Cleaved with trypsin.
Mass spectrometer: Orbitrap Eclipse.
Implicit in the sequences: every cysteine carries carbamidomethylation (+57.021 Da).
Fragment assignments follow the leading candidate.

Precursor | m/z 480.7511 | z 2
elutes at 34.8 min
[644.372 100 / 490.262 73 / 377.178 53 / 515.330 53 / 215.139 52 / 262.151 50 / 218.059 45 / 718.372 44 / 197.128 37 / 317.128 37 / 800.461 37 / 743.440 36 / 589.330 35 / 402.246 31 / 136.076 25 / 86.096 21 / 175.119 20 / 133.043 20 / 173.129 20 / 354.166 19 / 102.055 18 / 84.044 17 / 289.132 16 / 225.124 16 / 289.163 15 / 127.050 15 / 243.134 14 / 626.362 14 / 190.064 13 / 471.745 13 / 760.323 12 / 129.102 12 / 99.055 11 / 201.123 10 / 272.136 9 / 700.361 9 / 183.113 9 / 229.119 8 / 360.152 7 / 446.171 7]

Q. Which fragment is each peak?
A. y1 +R 175.119, y2 +N 289.163, y3 +I 402.246, y4 +L 515.330, y5 +E 644.372, y6 +V 743.440, y7 +G 800.461, b2 +CG 218.059, b3 +V 317.128, b4 +E 446.171, y2-NH3 272.136, y5-H2O 626.362, a1 133.043, a2 190.064, a3 289.132, prec-H2O++ 471.745, internal-VE-CO 201.123, internal-EL-CO 215.139, internal-EL-H2O 225.124, internal-VE 229.119, internal-EL 243.134, imm. E-H2O 84.044, imm. L/I 86.096, imm. E 102.055

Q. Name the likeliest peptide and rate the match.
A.
1. CGVELINR [99%]

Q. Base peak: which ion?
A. m/z 644.372: y5, the last 5 residues (ELINR), charge 1+.

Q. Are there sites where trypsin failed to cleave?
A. There are none.